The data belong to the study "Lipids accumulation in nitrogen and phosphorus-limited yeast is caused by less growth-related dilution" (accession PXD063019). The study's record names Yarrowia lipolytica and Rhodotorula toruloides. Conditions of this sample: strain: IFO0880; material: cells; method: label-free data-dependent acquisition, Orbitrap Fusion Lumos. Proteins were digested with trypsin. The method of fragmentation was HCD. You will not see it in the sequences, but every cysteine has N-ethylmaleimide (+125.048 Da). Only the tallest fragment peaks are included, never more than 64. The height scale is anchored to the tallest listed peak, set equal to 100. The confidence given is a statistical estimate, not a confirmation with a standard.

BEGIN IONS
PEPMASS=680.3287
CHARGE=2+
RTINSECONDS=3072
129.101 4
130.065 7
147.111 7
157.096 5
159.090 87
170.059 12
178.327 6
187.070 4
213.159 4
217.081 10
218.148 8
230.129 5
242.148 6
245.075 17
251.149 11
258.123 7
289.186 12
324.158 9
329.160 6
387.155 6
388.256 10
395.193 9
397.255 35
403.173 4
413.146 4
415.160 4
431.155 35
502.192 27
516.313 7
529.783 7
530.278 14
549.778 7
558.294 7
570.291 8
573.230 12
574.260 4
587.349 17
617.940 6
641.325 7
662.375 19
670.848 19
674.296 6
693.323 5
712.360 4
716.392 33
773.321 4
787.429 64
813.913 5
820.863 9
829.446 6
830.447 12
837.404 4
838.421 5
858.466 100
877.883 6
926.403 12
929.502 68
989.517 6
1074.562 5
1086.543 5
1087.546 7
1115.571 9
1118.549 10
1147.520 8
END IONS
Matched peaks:
- y1, 147.11
- y2, 218.15
- y3, 289.19
- y4, 388.26
- y5, 516.31
- y6, 587.35
- y7, 716.39
- y8, 787.43
- y9, 858.47
- y10, 929.50
- y11, 1115.57
- y11++, 558.29
- b2, 245.08
- b3, 431.16
- b4, 502.19
- b5, 573.23
- y1-H2O, 129.10
- y11-NH3++, 549.78
- b3-H2O, 413.15
- a2, 217.08
- int(WA-CO), 230.13
- int(VAA), 242.15
- int(WA), 258.12
- int(WAA), 329.16
- imm. W, 159.09
Proposed peptide: DEWAAAEAQVAAK (high)
Chemical formula: C59H90N16O21; Monoisotopic mass: 1358.6466 Da; Mass error: -2.8 ppm; Bond coverage: 11 of 12; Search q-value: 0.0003; Residues whose order the peaks leave open: D1-E2